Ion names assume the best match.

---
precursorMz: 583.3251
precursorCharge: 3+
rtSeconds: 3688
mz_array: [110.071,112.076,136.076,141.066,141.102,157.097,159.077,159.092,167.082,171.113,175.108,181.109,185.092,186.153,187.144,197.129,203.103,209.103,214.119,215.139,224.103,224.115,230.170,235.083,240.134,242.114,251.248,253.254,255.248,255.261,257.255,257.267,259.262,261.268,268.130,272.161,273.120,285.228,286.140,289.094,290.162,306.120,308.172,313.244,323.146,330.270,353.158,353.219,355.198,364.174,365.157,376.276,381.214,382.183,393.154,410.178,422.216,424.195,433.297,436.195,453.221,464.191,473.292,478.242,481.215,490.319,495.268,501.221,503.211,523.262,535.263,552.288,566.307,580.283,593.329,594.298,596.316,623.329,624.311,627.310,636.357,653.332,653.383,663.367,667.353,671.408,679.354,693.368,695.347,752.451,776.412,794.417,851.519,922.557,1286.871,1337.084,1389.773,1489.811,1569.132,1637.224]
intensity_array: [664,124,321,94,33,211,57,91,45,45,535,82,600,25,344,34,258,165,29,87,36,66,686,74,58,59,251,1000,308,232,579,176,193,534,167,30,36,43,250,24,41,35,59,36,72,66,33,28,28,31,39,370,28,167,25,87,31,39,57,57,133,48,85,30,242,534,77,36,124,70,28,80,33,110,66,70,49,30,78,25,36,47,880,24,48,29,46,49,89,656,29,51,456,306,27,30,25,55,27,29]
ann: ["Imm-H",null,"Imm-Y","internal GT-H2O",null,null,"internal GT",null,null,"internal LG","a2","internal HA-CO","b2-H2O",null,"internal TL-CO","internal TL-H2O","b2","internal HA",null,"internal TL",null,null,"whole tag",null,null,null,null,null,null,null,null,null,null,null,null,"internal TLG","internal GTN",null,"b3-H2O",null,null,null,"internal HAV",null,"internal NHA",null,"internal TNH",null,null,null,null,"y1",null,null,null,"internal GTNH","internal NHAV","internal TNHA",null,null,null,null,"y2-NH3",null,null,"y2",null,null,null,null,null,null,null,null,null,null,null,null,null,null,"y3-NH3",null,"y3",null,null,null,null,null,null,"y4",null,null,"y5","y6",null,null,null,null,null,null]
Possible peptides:
1) TTTLGTNHAVVYNK[+229.1629], 99%
Modifications: a TMT 6/10/11-plex tag on K14
Chemical formula: C74[13C]4H127N20[15N]O24
Theoretical neutral mass: 1746.9467 Da
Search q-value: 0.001
Observed mass: 1746.953 Da

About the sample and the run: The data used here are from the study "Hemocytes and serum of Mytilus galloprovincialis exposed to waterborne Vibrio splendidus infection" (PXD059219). Taxonomy: Mytilus galloprovincialis. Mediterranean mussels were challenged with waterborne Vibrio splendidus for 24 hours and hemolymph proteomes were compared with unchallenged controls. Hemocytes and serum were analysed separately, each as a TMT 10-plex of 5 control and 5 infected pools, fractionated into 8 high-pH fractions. Hemolymph pools centrifuged into hemocytes and serum; urea/thiourea/CHAPS lysis, acetone precipitation, TCEP/IAA, trypsin digestion; TMT-10plex labelling (5 control, 5 infected), high-pH reversed-phase fractionation into 8 fractions; nanoLC-MS/MS on LTQ-Orbitrap Elite. Sample details: run type: fraction series; material: hemocytes; tmt mix: 5 control and 5 Vibrio splendidus infected pools; fraction: high pH fraction 4. The enzyme used for digestion was trypsin. Spectra were acquired on LTQ Orbitrap Elite.